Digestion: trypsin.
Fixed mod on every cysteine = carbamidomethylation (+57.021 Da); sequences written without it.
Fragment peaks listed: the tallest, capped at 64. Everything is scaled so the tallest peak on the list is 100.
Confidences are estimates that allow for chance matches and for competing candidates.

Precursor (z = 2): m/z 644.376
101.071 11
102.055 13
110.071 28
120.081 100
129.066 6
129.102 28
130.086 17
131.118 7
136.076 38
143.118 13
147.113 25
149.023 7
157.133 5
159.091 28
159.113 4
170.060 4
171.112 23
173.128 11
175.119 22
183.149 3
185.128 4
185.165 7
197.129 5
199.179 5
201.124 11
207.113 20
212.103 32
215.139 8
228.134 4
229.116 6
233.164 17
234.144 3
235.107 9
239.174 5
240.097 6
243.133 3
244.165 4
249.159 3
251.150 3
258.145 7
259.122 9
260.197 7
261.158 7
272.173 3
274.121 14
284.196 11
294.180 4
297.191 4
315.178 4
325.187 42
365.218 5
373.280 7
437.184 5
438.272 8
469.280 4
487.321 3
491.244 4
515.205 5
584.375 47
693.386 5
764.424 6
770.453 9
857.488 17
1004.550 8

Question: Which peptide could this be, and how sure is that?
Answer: IGLFSWPNILK
Conf.: 0.99

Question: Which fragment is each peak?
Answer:
120.08	immonium F
584.38	y5
325.19	PNI internal
159.09	immonium W
129.10	y1-18
147.11	y1
171.11	b2
130.09	y1-17
857.49	y7
143.12	a2
284.20	b3
770.45	y6
1004.55	y8
438.27	PNIL internal
260.20	y2
373.28	y3
487.32	y4